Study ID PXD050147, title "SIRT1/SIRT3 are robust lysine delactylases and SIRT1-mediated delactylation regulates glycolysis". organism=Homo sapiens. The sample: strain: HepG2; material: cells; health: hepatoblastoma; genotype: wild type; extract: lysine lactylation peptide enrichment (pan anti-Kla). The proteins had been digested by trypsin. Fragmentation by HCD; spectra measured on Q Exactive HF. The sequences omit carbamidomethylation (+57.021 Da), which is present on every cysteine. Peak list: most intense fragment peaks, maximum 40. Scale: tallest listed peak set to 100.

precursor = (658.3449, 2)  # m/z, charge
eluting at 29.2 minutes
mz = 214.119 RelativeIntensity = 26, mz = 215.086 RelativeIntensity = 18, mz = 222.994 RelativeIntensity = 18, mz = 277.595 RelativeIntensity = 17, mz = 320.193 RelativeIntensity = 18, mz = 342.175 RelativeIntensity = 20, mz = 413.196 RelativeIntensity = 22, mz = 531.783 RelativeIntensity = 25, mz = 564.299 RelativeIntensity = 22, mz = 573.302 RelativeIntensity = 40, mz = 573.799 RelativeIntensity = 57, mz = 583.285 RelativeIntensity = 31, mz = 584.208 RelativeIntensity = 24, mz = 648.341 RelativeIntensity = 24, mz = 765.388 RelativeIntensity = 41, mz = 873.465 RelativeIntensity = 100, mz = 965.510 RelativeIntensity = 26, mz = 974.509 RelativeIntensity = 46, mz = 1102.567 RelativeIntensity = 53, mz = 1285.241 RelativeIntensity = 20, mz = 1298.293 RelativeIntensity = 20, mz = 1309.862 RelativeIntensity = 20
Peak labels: 648.341 -> y4, 873.465 -> y6, 974.509 -> y7, 1102.567 -> y8, 214.119 -> b2, 342.175 -> b3
Putative peptide: NVQTPQCK(+72.02)LR
Reliability: low, 40%